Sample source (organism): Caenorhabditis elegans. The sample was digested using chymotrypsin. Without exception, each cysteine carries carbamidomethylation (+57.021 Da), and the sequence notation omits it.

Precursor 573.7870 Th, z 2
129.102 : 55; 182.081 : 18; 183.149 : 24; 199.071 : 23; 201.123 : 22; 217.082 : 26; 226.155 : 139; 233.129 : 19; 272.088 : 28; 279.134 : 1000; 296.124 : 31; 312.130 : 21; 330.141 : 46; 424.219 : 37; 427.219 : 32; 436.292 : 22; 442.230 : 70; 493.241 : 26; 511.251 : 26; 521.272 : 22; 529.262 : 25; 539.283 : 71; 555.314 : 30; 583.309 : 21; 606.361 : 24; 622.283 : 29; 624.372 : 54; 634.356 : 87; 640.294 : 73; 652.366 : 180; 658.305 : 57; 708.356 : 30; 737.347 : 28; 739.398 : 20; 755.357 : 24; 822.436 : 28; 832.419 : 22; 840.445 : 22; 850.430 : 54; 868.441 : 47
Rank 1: ESPKSEPIPY
Probability: 99%
Also possible: none in contention
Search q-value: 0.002
Protein match: Transmembrane protein (CELE_F13D12.5, Q19393)
Taxon: Caenorhabditis elegans
Peptide ends: one end was not made by the enzyme
Assignments: y1 at 182.081, y2 at 279.134, b2 at 217.082, b4 at 442.230, b5 at 529.262, b6 at 658.305, b7 at 755.357, b8 at 868.441, b2-H2O at 199.071, b3-H2O at 296.124, b4-H2O at 424.219, b5-H2O at 511.251, b6-H2O at 640.294, b7-H2O at 737.347, b8-H2O at 850.430, a8 at 840.445, int. PK at 226.155, int. SEPI at 427.219, int. PKSEP at 539.283, int. PKSEPI at 652.366